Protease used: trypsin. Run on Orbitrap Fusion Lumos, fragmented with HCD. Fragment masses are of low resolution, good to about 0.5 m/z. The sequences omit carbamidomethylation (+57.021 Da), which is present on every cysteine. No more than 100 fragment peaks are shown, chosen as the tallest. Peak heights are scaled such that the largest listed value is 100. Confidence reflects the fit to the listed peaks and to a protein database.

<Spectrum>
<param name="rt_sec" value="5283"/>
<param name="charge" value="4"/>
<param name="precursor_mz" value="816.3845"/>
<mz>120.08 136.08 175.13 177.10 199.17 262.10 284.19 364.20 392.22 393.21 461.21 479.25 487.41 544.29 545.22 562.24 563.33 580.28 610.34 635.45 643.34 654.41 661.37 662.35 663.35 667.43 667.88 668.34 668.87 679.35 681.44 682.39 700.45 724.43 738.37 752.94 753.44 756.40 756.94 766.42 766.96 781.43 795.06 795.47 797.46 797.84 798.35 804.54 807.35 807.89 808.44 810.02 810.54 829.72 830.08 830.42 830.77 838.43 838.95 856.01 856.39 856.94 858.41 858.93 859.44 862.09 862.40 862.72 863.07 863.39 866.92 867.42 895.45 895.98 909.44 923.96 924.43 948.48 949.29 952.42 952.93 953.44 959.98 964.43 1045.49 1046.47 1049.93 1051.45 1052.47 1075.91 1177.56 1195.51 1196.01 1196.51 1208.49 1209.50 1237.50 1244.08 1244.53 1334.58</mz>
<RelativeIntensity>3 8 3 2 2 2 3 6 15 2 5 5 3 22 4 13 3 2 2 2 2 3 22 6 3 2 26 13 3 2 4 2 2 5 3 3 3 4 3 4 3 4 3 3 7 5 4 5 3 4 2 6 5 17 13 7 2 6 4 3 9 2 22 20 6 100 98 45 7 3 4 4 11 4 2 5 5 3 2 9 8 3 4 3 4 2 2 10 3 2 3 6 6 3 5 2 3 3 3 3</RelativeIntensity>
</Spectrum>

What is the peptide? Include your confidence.
#1 [Acetyl]-ADYSTVPPPSSGSAGGGGGGGGGGGVNDAFKDALQR: 0.99

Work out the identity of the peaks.
120.08: immonium F, 136.08: immonium Y, 175.13: y1+, 364.20: a3+, 392.22: b3+, 393.21: b3+ M+1, 461.21: b4-H2O+, 479.25: b4+, 487.41: y4+, 562.24: b5-H2O+, 563.33: b5-H2O+ M+1, 580.28: b5+, 661.37: b6-H2O+, 662.35: b6-H2O+ M+1, 679.35: b6+, 829.72: y18-H2O++ or y29+++, 838.43: y18++, 856.39: y30-H2O+++ or b8-NH3+, 858.41: y19-NH3++ or y19-H2O++, 862.09: y30+++, 895.45: y20++ or y31+++, 923.96: y21++, 948.48: y8+, 949.29: y8+ M+1, 952.42: y22++ or b9-H2O+, 1051.45: y25-NH3++ or y25-H2O++, 1177.56: y10+

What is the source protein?
Far upstream element-binding protein 1 (FUBP1, Q96AE4), residues 2 to 37.